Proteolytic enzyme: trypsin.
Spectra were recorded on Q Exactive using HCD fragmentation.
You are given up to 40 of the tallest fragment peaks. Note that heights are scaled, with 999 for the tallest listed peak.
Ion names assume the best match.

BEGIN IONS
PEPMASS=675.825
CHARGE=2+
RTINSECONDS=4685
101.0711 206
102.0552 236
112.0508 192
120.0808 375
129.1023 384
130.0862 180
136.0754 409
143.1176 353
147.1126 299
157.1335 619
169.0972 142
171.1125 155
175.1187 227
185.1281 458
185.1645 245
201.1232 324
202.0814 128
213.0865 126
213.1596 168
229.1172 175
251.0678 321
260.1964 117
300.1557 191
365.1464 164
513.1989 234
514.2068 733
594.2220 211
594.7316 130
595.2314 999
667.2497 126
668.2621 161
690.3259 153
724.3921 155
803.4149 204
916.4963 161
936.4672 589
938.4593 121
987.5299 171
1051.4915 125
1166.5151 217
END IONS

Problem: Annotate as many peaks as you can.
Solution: 147.1126 [y(1)], 260.1964 [y(2)], 724.3921 [y(6)], 936.4672 [y(8)], 1051.4915 [y(9)], 1166.5151 [y(10)], 185.1281 [b(2)], 300.1557 [b(3)], 129.1023 [y(1)-18], 130.0862 [y(1)-17], 157.1335 [a(2)], 102.0552 [immonium E], 120.0808 [immonium F]

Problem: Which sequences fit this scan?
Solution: LADDPDTFSELK - 99%